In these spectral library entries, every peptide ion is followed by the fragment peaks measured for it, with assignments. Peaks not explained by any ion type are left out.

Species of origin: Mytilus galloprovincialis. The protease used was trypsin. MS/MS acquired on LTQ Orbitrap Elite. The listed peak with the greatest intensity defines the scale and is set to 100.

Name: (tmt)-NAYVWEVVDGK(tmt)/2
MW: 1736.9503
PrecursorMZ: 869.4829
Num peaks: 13
230.170 97 whole tag
344.215 47 b1
376.276 19 y1
387.254 22 a2
415.250 41 b2
433.298 59 y2
550.318 21 a3
578.312 100 b3
647.389 29 y4
677.385 98 b4
746.461 19 y5
992.500 64 b6
1061.578 33 y7
Certainty: very high

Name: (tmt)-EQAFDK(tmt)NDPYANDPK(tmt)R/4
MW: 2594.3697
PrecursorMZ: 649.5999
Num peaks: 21
120.081 12 imm. F
136.076 7 imm. Y
175.119 31 y1
230.170 100 whole tag
331.218 8 a1
359.213 18 b1
487.272 16 b2
515.350 7 y2-NH3
558.308 14 b3
561.228 5 PYAND internal
587.333 8 DK(tmt)N internal
595.329 14 y8^2+
612.402 18 y3-NH3
629.429 50 y3
677.385 5 a4
702.361 8 DK(tmt)ND internal
705.374 6 b4
820.403 30 b5
841.470 7 y5-NH3
929.534 19 y6
1189.643 22 y8
Certainty: very high

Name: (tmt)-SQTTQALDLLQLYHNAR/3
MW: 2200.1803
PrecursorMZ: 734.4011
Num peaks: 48
101.070 16 imm. Q
110.071 24 imm. H
136.076 11 imm. Y
157.133 5 AL-CO internal
175.119 19 y1
185.128 5 AL internal
214.155 7 LQ-CO internal
229.118 9 LD internal
230.170 41 whole tag
242.150 12 LQ internal
246.156 4 y2
252.109 9 HN internal
300.155 8 ALD internal
301.129 8 YH internal
317.202 6 b1
343.173 9 y3-NH3
355.234 5 LLQ internal
360.199 16 y3
414.213 4 LYH internal
480.232 16 y4-NH3
497.258 25 y4
518.312 4 a3
528.298 8 b3-H2O
546.309 38 b3
586.315 5 y15^3+
619.363 9 a4
629.347 21 b4-H2O
643.295 7 y5-NH3
647.356 50 b4
660.323 39 y5
747.418 14 a5
756.375 5 y6-NH3
757.405 7 b5-H2O
773.406 43 y6
775.414 76 b5
818.456 10 a6
846.453 68 b6
884.442 21 y7-NH3
901.464 69 y7
959.535 17 b7
997.515 9 y8-NH3
1014.548 48 y8
1057.541 9 b8-NH3
1074.564 100 b8
1127.630 31 y9
1187.640 10 b9
1225.626 5 y10-NH3
1242.661 39 y10
Certainty: very high